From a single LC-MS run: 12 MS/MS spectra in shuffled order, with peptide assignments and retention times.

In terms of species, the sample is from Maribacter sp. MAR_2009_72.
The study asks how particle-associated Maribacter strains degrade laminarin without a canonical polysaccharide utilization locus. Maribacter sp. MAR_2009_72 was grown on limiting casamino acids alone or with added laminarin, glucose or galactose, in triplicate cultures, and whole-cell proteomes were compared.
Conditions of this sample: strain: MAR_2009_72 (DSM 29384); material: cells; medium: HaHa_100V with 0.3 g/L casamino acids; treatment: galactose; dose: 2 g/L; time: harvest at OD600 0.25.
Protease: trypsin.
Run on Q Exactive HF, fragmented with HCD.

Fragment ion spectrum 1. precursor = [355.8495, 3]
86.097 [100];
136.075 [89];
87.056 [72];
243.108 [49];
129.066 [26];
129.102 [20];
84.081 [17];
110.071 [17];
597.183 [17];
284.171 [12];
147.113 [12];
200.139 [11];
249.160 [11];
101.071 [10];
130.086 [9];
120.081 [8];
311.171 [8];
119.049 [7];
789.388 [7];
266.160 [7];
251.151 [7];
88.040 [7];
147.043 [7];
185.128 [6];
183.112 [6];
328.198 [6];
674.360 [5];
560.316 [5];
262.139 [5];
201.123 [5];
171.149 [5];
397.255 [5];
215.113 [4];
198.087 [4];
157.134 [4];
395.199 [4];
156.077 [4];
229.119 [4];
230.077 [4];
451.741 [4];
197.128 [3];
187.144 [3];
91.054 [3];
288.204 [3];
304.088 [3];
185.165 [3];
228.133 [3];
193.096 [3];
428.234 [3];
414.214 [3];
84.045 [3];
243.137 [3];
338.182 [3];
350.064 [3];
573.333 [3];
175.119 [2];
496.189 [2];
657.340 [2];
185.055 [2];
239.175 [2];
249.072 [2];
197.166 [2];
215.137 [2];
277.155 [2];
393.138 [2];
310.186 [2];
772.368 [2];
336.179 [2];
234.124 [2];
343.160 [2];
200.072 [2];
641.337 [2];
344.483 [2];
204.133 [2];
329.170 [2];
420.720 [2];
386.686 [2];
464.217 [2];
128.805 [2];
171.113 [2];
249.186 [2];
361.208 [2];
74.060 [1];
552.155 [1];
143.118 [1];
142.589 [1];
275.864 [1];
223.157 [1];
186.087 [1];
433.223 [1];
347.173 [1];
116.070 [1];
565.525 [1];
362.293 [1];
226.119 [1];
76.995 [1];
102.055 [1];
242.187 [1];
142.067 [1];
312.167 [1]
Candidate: YLDNYLHK
Confidence in the match: high
Competing matches: n/a
Explained peaks: y1++ 74.060, immonium K-NH3 84.081, immonium L/I 86.097, immonium N 87.056, immonium D 88.040, immonium H 110.071, y1-H2O 129.102, y1-NH3 130.086, immonium Y 136.075, y2++ 142.589, y1 147.113, int. LD-CO 201.123, int. LD 229.119, int. DN 230.077, a2 249.160, int. LH 251.151, y2-H2O 266.160, b2 277.155, y2 284.171, y5-NH3++ 329.170, int. LDN 343.160, y6-NH3++ 386.686, int. DNY 393.138, y6++ 395.199, y3 397.255, int. YLH 414.214, y7++ 451.741, y4 560.316, y5-NH3 657.340, y5 674.360, y6-NH3 772.368, y6 789.388
Recorded at 36.0 min

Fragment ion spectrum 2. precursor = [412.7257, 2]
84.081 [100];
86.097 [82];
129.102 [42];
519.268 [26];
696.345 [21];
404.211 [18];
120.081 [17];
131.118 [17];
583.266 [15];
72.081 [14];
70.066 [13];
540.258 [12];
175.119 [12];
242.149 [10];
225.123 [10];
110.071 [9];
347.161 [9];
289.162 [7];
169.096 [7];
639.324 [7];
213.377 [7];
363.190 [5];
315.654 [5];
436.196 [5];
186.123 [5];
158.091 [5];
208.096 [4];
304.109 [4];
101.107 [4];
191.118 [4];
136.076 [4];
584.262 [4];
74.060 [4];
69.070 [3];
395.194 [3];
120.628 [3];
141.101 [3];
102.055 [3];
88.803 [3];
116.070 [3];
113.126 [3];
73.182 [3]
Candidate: KGVFSMR
Confidence in the match: high
Competing matches: n/a
Explained peaks: immonium V 72.081, immonium K-NH3 84.081, a1 101.107, immonium F 120.081, y1-NH3 158.091, b2-NH3 169.096, y1 175.119, b2 186.123, precursor-NH3++ 404.211, y4 540.258, y5 639.324, y6 696.345
Recorded at 23.3 min

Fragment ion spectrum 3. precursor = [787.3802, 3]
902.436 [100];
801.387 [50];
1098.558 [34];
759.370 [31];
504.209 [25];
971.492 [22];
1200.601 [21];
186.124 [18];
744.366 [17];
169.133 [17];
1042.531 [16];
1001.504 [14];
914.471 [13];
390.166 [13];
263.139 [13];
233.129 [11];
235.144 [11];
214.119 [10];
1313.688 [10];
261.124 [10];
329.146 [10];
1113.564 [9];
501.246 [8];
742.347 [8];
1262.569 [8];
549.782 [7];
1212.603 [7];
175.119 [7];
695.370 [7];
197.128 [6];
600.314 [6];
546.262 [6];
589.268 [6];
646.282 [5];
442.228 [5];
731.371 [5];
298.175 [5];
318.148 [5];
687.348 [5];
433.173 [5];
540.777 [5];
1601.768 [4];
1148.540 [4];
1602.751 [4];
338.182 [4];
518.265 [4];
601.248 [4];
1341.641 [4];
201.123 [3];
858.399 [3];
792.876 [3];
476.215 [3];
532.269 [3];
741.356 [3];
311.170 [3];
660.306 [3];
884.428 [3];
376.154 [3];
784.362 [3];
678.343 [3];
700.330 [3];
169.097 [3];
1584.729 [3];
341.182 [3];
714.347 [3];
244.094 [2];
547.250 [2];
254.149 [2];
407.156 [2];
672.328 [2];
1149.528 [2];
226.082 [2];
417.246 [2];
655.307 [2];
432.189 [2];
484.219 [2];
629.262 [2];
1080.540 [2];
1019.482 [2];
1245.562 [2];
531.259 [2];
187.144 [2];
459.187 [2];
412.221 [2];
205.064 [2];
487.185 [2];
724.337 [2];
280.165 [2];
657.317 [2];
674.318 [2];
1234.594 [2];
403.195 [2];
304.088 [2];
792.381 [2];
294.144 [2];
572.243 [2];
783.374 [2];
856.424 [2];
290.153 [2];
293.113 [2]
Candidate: NVDLM(ox)GLPYENPVTGGSVYYR
Confidence in the match: high
Competing matches: n/a
Explained peaks: int. PV-CO 169.133, y1 175.119, a2 186.124, int. PV 197.128, int. VT 201.123, int. M(ox)G 205.064, b2 214.119, int. EN-H2O 226.082, int. PY-CO 233.129, int. VY-CO 235.144, int. EN 244.094, int. PY 261.124, int. VY 263.139, int. PVT-H2O 280.165, int. YE 293.113, int. PVT 298.175, int. NPV 311.170, int. LM(ox)G 318.148, b3 329.146, y2 338.182, int. DLM(ox) 376.154, int. PYE 390.166, int. YEN 407.156, int. NPVT 412.221, int. DLM(ox)G 433.173, b4 442.228, y3-NH3 484.219, y3 501.246, int. PYEN 504.209, y10-H2O++ 540.777, y10++ 549.782, b5-NH3 572.243, b5 589.268, y4 600.314, b6-NH3 629.262, b6 646.282, y5 687.348, b7-CH4SO 695.370, int. PYENPV 700.330, a7 731.371, b7-H2O 741.356, b7-NH3 742.347, y6 744.366, b7 759.370, y7-H2O 783.374, y7-NH3 784.362, y14-H2O++ 792.381, y14-NH3++ 792.876, y7 801.387, b8 856.424, y8-H2O 884.428, y8 902.436, y9 1001.504, b9 1019.482, y10-H2O 1080.540, y10 1098.558, y11 1212.603, b11 1262.569, y12 1341.641, y14-NH3 1584.729, y14 1601.768
Recorded at 65.3 min

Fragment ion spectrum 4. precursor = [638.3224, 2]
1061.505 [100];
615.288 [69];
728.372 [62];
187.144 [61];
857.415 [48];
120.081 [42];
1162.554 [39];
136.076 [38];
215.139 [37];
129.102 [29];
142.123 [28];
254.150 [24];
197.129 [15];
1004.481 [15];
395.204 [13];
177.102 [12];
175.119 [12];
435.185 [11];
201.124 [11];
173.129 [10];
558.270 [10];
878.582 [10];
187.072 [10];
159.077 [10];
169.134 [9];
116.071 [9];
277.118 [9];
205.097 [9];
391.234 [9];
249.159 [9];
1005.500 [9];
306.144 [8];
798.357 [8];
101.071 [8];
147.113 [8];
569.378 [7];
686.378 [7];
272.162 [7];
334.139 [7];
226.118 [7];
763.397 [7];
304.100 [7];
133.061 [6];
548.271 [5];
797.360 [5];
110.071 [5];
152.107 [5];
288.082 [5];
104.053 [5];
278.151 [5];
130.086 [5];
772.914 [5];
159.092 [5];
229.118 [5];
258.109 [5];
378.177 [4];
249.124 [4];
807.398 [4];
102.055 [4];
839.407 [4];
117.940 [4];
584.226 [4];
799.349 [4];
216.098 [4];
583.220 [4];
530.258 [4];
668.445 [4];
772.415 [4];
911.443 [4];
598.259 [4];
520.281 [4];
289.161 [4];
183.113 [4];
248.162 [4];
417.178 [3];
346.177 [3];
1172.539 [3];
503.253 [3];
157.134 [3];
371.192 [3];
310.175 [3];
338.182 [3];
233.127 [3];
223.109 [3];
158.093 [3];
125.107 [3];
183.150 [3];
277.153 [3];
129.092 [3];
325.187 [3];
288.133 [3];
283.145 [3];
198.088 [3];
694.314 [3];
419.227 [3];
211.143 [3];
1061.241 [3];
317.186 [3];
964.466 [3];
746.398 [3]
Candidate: ITGFELGYGYR
Confidence in the match: high
Competing matches: n/a
Explained peaks: immonium E 102.055, immonium F 120.081, immonium Y 136.076, y1-NH3 158.093, int. TG 159.077, y1 175.119, int. GF-CO 177.102, a2 187.144, b2-H2O 197.129, int. GF 205.097, b2 215.139, int. FE-CO 249.124, b3-H2O 254.150, b3 272.162, int. FE 277.118, int. TGF-H2O 288.133, int. TGF 306.144, int. GFE 334.139, y2 338.182, y3-NH3 378.177, a4 391.234, y3 395.204, b4 419.227, int. TGFE 435.185, b5-H2O 530.258, b5 548.271, y4 558.270, y5-NH3 598.259, y5 615.288, y6 728.372, y7-H2O 839.407, y7 857.415, y8 1004.481, y9 1061.505, y10 1162.554
Recorded at 55.6 min

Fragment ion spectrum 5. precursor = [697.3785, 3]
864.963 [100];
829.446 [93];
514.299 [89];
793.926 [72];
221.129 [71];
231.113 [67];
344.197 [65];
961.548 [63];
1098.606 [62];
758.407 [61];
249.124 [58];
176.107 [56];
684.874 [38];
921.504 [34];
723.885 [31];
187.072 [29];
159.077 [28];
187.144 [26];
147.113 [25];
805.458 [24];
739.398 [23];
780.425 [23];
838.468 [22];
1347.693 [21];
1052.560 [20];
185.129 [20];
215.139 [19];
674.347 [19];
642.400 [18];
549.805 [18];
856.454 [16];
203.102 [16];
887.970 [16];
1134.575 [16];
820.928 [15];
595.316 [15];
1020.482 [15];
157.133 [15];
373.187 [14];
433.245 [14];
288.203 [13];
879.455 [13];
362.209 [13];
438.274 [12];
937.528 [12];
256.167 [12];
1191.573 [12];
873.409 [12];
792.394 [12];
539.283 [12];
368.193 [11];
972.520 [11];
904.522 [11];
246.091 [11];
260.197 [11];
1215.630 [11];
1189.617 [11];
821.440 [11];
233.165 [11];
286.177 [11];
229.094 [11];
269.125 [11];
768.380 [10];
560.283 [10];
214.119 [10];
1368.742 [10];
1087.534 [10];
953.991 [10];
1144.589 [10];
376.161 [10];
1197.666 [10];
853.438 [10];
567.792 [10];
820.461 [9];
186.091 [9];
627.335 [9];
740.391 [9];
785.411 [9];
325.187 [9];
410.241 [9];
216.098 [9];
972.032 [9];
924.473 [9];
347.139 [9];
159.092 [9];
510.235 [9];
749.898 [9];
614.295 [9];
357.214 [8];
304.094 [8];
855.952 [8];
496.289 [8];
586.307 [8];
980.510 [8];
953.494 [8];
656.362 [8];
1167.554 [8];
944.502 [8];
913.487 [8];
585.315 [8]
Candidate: FTIAAAFGNVHGVYKPGNVK
Confidence in the match: high
Competing matches: n/a
Explained peaks: y1 147.113, int. IA-CO 157.133, int. IA 185.129, int. TI-CO 187.144, int. NV 214.119, int. TI 215.139, a2 221.129, b2-H2O 231.113, b2 249.124, int. IAA 256.167, int. PGN 269.125, int. TIA 286.177, b3-H2O 344.197, int. TIAA 357.214, b3 362.209, int. PGNV 368.193, b4 433.245, y5 514.299, y10++ 549.805, y6 642.400, y12++ 656.362, y13++ 684.874, y14-NH3++ 749.898, y14++ 758.407, y15-NH3++ 785.411, y15++ 793.926, y7 805.458, y16-NH3++ 820.928, y16++ 829.446, y17-NH3++ 856.454, y17++ 864.963, y8 904.522, y18++ 921.504, y9 961.548, y19++ 972.032, b19++ 972.520, y10 1098.606, y11 1197.666, y13 1368.742
Recorded at 49.7 min

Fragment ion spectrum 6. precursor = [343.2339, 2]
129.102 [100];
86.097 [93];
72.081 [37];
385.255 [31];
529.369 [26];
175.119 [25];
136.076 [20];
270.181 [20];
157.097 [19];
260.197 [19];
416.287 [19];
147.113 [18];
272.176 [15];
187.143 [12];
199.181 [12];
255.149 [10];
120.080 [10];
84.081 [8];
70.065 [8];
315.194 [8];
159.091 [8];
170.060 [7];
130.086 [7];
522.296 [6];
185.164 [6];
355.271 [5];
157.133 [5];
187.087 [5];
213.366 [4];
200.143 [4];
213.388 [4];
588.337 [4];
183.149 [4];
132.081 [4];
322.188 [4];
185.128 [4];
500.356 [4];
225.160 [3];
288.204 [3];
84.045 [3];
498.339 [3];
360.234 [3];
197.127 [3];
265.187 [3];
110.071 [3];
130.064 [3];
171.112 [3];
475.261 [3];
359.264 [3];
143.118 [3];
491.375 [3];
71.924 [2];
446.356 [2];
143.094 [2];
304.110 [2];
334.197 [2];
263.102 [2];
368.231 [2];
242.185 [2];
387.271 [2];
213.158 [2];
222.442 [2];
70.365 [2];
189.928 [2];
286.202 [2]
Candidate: GVLGVLK
Confidence in the match: high
Competing matches: n/a
Explained peaks: immonium V 72.081, immonium K-NH3 84.081, immonium L/I 86.097, a2 129.102, y1-NH3 130.086, int. LG-CO 143.118, y1 147.113, b2 157.097, int. LG 171.112, int. VL-CO 185.164, int. VL 213.158, a3 242.185, y2 260.197, y5++ 265.187, b3 270.181, y3 359.264, y4 416.287, y5 529.369
Recorded at 39.1 min

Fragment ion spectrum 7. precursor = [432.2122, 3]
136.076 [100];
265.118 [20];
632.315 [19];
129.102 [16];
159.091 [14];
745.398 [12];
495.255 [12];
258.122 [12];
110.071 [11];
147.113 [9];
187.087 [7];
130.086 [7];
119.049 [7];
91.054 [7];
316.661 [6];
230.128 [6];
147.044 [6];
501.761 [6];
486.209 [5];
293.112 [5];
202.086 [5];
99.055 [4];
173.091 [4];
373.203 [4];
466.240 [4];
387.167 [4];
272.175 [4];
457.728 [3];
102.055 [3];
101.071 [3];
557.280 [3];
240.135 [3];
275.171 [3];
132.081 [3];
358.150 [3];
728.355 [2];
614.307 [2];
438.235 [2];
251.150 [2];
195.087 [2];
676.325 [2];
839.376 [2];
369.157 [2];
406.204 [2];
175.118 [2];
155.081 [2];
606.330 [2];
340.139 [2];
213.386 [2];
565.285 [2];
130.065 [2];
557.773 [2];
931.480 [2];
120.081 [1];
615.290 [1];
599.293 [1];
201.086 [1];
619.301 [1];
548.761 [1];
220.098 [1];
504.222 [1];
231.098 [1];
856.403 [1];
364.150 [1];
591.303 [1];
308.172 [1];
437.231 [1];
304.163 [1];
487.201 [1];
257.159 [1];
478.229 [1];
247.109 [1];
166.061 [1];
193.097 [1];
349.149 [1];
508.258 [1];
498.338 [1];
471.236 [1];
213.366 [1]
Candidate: YEAWIHGYQK
Confidence in the match: high
Competing matches: n/a
Explained peaks: immonium Q 101.071, immonium E 102.055, immonium H 110.071, y1-H2O 129.102, y1-NH3 130.086, immonium Y 136.076, y1 147.113, immonium W 159.091, int. EA-CO 173.091, int. HG 195.087, int. EA 201.086, int. AW-CO 230.128, int. IH 251.150, y2-H2O 257.159, int. AW 258.122, a2 265.118, y2 275.171, b2 293.112, int. IHG 308.172, y5++ 316.661, int. GYQ 349.149, int. HGY 358.150, b3 364.150, int. EAW-H2O 369.157, y6++ 373.203, int. EAW 387.167, int. WIH 437.231, y3 438.235, y7-NH3++ 457.728, y7++ 466.240, int. IHGY 471.236, y4-NH3 478.229, int. HGYQ 486.209, y4 495.255, y8++ 501.761, y9-H2O++ 557.280, y9-NH3++ 557.773, y5-NH3 615.290, y5 632.315, y6 745.398, b7-H2O 839.376, y7 931.480
Recorded at 36.0 min

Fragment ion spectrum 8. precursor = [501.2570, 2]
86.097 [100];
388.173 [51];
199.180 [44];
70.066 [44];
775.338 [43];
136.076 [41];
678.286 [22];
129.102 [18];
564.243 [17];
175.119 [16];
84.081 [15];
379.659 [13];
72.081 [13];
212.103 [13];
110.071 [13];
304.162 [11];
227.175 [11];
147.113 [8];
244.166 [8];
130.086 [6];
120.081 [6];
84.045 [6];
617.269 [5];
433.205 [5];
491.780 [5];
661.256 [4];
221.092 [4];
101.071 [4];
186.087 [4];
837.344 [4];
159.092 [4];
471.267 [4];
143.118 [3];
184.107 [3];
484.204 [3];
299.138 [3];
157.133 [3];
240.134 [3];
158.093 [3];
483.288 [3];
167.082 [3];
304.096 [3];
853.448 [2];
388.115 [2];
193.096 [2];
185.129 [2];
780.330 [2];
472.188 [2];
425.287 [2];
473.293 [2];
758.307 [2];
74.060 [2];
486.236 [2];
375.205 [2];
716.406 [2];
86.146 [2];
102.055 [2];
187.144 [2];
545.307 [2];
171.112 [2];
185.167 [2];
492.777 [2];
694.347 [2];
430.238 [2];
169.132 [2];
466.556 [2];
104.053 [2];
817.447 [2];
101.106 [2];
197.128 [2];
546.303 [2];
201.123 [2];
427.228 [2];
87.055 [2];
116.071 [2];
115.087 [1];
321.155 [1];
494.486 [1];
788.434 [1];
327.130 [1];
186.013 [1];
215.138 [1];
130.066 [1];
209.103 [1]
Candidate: LLPNMEER
Confidence in the match: high
Competing matches: n/a
Explained peaks: immonium P 70.066, immonium E-H2O 84.045, immonium L/I 86.097, immonium N 87.055, immonium E 102.055, immonium M 104.053, y1-NH3 158.093, y1 175.119, int. PN-CO 184.107, a2 199.180, int. PN 212.103, b2 227.175, y2 304.162, y6-NH3++ 379.659, y6++ 388.173, y3 433.205, int. PNME 472.188, y4 564.243, y5-NH3 661.256, y5 678.286, y6-NH3 758.307, y6 775.338
Recorded at 35.3 min

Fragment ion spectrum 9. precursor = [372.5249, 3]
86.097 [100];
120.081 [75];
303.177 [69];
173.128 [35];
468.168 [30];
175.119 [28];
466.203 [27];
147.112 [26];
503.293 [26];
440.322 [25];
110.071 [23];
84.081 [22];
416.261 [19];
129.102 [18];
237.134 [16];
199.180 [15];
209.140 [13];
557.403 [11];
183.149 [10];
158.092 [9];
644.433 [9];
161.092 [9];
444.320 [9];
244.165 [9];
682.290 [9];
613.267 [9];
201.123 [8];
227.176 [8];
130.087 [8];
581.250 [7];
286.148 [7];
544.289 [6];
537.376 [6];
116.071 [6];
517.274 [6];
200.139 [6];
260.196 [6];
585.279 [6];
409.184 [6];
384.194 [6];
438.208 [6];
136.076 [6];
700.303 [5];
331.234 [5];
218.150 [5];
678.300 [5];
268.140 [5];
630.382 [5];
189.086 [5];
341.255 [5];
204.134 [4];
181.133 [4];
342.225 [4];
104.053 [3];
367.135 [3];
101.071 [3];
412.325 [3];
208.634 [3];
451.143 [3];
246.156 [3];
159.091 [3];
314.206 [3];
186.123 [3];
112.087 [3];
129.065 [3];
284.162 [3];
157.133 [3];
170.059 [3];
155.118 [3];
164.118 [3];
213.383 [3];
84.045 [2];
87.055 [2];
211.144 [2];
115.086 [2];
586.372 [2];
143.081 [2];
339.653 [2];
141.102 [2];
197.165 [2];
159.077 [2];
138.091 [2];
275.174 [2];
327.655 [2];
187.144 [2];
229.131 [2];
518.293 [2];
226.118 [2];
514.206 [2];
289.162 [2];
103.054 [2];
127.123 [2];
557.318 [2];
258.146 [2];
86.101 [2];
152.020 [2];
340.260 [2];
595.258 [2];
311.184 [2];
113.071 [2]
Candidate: HVGDGFSIGAR
Confidence in the match: high
Competing matches: n/a
Explained peaks: immonium L/I 86.097, int. GA-CO 101.071, immonium H 110.071, immonium R-NH3 112.087, immonium F 120.081, int. GA 129.065, y1-NH3 158.092, int. SI-CO 173.128, y1 175.119, int. SI 201.123, y4++ 208.634, a2 209.140, y2-NH3 229.131, b2 237.134, y2 246.156, int. SIG 258.146, y3-NH3 286.148, y3 303.177, b4 409.184, y4 416.261, a5 438.208, b5 466.203, y5 503.293, a6 585.279, b6-H2O 595.258, b6 613.267, b7-H2O 682.290, b7 700.303
Recorded at 33.4 min

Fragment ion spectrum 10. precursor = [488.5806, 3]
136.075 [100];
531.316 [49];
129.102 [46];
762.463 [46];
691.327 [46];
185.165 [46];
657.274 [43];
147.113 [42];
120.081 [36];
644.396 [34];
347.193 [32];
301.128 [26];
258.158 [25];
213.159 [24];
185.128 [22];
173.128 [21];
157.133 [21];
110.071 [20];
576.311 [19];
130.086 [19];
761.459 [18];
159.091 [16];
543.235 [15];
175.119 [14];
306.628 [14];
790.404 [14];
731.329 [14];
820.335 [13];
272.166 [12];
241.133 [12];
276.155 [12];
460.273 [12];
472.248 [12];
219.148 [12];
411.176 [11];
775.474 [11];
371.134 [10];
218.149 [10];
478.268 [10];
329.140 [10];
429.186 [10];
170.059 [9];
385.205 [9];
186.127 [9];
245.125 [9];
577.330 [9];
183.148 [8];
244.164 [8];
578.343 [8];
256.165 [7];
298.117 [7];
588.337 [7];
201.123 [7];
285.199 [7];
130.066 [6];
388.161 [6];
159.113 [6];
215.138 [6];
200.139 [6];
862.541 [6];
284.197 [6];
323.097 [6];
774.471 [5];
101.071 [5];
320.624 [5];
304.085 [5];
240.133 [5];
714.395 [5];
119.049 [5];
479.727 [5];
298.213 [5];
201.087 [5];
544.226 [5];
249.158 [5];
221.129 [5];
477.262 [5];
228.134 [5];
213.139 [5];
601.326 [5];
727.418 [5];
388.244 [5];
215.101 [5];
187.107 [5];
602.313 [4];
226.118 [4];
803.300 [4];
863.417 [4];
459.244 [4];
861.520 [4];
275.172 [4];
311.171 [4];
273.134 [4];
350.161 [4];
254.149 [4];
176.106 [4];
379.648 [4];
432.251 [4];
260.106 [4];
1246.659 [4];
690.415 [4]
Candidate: HYQNNYLAIAEK
Confidence in the match: high
Competing matches: n/a
Explained peaks: immonium Q 101.071, immonium H 110.071, y1-H2O 129.102, y2-NH3++ 130.066, y1-NH3 130.086, immonium Y 136.075, y1 147.113, b3++ 215.101, int. AIA 256.165, a2 273.134, y2 276.155, int. LAI 298.213, b2 301.128, b5-NH3++ 320.624, b5++ 329.140, y3 347.193, int. AIAE 385.205, b3-H2O 411.176, b3 429.186, y4 460.273, y5 531.316, b4 543.235, y6 644.396, b5 657.274, b6 820.335
Recorded at 35.1 min

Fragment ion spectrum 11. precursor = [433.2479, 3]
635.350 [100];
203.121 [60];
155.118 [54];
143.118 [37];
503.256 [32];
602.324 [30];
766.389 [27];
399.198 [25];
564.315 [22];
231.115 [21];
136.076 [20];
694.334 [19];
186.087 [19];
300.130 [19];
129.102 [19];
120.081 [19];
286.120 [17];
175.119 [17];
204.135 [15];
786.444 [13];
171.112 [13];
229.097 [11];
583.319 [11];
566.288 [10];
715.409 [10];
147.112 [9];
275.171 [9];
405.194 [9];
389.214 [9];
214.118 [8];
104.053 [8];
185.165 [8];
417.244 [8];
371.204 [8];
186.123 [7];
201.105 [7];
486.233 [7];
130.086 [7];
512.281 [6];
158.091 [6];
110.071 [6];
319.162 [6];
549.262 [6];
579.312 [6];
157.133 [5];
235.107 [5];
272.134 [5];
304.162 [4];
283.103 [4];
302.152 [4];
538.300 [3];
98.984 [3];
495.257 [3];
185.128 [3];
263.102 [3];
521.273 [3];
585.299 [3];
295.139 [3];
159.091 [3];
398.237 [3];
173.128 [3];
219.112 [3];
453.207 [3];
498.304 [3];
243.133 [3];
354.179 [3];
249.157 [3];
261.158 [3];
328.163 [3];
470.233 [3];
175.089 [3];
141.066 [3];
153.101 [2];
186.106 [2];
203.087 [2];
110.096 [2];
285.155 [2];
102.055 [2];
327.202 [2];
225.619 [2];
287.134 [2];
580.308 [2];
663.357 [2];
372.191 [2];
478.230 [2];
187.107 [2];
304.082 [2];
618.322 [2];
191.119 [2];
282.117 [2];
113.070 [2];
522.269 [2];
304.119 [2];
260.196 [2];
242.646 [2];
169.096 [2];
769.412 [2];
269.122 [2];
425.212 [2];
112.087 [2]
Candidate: NANVIALVNNAGK
Confidence in the match: high
Competing matches: n/a
Explained peaks: y1-H2O 129.102, y1-NH3 130.086, y1 147.112, a2 158.091, b2 186.087, y2-H2O 186.123, y2-NH3 187.107, y2 204.135, a3 272.134, y3 275.171, b3-H2O 282.117, b3-NH3 283.103, int. ANV 285.155, b3 300.130, int. NVI 327.202, int. VNN 328.163, y4-H2O 371.204, y4-NH3 372.191, y4 389.214, int. ANVI 398.237, b4 399.198, y5-NH3 486.233, b5-NH3 495.257, y5 503.256, b5 512.281, b6-NH3 566.288, b6 583.319, y6-NH3 585.299, y6 602.324, y7 715.409, y8-NH3 769.412, y8 786.444
Recorded at 45.3 min

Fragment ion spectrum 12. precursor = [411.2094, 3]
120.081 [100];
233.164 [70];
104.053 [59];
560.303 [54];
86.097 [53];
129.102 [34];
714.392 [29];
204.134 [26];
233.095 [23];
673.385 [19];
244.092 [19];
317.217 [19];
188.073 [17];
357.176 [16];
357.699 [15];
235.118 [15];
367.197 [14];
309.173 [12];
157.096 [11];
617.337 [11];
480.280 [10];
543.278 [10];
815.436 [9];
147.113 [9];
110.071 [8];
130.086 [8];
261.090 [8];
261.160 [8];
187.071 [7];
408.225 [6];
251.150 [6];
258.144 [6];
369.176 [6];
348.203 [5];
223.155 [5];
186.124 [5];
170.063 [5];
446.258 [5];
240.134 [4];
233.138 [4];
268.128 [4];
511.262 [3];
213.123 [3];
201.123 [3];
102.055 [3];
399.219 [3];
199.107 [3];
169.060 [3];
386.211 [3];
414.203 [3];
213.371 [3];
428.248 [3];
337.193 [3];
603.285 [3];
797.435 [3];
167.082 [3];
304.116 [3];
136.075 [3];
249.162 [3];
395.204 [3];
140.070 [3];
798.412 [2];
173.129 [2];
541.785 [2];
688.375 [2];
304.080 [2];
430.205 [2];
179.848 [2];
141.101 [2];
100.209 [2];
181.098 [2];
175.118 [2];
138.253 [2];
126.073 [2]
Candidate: MEGVTPHIYGK
Confidence in the match: high
Competing matches: n/a
Explained peaks: immonium L/I 86.097, immonium E 102.055, immonium M 104.053, immonium H 110.071, y1-H2O 129.102, y1-NH3 130.086, immonium Y 136.075, y1 147.113, y2-H2O 186.124, y2 204.134, a2 233.095, int. GVT-H2O 240.134, int. GVT 258.144, b2 261.090, y5++ 309.173, int. PHI 348.203, y6++ 357.699, y3 367.197, y7-H2O++ 399.219, y7++ 408.225, y4 480.280, int. PHIY 511.262, y10-H2O++ 541.785, y5 617.337, y6 714.392, y7-H2O 797.435, y7-NH3 798.412, y7 815.436
Likely interfering peptide: FINEIGK/2 at m/z 410.73, with b2 261.160, y3 317.217, y4 446.258, y5 560.303, y6 673.385
Recorded at 31.4 min